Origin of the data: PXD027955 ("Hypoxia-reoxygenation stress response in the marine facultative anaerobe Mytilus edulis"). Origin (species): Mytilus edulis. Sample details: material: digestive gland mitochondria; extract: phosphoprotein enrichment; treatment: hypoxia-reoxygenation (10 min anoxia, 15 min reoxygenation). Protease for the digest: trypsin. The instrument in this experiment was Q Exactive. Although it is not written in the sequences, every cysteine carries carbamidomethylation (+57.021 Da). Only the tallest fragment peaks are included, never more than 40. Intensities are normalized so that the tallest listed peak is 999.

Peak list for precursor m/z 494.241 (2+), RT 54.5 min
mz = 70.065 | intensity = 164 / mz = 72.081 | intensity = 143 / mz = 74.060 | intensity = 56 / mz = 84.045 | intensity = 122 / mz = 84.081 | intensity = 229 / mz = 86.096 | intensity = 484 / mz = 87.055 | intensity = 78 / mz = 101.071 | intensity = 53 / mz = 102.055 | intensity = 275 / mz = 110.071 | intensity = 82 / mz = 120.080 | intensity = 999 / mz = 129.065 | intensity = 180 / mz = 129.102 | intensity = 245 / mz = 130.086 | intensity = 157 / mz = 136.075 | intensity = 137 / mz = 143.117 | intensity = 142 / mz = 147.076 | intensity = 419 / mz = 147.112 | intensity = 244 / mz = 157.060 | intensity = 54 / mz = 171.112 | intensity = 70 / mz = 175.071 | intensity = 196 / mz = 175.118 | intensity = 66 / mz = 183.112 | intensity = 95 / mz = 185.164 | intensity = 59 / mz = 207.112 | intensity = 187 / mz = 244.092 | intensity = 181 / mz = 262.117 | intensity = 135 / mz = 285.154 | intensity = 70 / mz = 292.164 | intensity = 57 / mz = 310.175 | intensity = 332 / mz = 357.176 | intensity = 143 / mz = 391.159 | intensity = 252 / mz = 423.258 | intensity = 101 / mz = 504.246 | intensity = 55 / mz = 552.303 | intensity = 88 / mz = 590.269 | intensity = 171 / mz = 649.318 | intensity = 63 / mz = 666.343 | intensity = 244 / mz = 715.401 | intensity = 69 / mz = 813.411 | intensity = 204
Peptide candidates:
  SSFNEIYK (confidence 99%)
Molecular formula: C45H66N10O15; Calculated monoisotopic mass: 986.4709 Da; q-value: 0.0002; Protein: RRAS2 (MEDL_10240, A0A8S3QG56); Precursor neutral mass: 986.467 Da; Residues whose order the peaks leave open: none
Ion assignments:
immonium E-H2O 84.045
immonium K-NH3 84.081
immonium L/I 86.096
immonium N 87.055
immonium E 102.055
immonium F 120.080
y1-H2O 129.102
y1-NH3 130.086
immonium Y 136.075
a2 147.076
y1 147.112
b2-H2O 157.060
b2 175.071
internal-NE 244.092
internal-FN 262.117
y2-H2O 292.164
y2 310.175
internal-NEI 357.176
internal-FNE 391.159
y3 423.258
internal-FNEI 504.246
y4 552.303
y5-NH3 649.318
y5 666.343
y6 813.411